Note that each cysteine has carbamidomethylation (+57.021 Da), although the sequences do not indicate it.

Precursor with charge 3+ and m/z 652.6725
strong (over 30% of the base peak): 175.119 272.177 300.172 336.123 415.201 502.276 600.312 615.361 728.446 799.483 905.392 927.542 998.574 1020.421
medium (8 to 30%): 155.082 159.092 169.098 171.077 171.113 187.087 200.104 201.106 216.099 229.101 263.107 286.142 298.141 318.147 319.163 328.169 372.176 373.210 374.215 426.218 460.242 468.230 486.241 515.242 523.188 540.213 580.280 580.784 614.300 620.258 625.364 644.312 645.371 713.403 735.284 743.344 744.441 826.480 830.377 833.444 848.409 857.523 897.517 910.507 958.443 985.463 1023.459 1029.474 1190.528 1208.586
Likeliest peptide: PMVSAQESQAQAILQQAR
Match probability: 0.99
Mods: none; Chemical formula: C81H138N26O28S; Calculated monoisotopic mass: 1954.9895 Da; Precursor error: +3.2 ppm; Explained intensity: 51%; Backbone bonds with an ion: 15 of 17; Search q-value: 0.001; Protein: Collagen alpha-1(V) chain (COL5A1, P20908); Residues: 537-554; Species: Homo sapiens; Precursor neutral mass: 1954.996 Da; Termini: one end was not made by the enzyme
Labelled peaks:
y_1 175.119
int(AQ) 200.104
a_2 201.106
int(SQ) 216.099
b_2 229.101
a_3 300.172
b_3 328.169
y_3 374.215
b_4 415.201
b_5-H2O 468.230
b_5 486.241
y_4 502.276
b_6 614.300
y_5 615.361
y_6 728.446
b_7 743.344
y_7 799.483
b_8 830.377
y_8-NH3 910.507
y_8 927.542
b_9 958.443
y_9 998.574
b_10 1029.474

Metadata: The biological material was derived from Homo sapiens. Conditions of this sample: material: decellularized lung tissue. The protease here was trypsin. Instrument: Orbitrap Fusion Lumos; fragmentation: HCD.